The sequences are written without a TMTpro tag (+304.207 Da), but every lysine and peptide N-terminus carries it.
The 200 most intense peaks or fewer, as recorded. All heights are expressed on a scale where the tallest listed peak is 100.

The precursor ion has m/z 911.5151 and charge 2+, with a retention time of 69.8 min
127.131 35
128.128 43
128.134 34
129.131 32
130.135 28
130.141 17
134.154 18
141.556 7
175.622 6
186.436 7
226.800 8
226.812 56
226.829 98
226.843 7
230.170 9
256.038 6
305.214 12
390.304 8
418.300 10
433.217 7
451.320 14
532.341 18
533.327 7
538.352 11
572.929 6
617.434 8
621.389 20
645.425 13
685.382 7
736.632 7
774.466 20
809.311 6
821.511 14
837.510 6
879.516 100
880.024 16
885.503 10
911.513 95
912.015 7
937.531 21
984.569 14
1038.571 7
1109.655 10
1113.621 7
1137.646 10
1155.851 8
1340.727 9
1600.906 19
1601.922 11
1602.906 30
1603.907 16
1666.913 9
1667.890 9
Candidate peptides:
#1 LNLEYTVM[Oxidation]SK, 99%
Molecular formula: C69[13C]14H138N14[15N]4O24S; Mass error: -2.6 ppm; Share of listed intensity explained: 63%; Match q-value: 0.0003; Precursor neutral mass: 1821.016 Da
Fragment annotation: 451.320 [y1], 538.352 [y2], 685.382 [y3], 885.503 [y5], 418.300 [b1], 532.341 [b2], 645.425 [b3], 774.466 [b4], 937.531 [b5], 1038.571 [b6], 1137.646 [b7], 621.389 [y3-CH4SO], 984.569 [y6-CH4SO], 390.304 [a1], 617.434 [a3], 1109.655 [a7], 879.516 [precursor-CH4SO++], 911.513 [precursor++], 305.214 [tag ion], 127.131 [reporter], 128.128 [reporter], 128.134 [reporter], 129.131 [reporter], 130.135 [reporter], 130.141 [reporter], 134.154 [reporter], 880.024 [precursor-CH4SO++ M+1], 912.015 [precursor++ M+1]

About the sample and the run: Proteins were digested with trypsin. The instrument in this experiment was Orbitrap Fusion Lumos.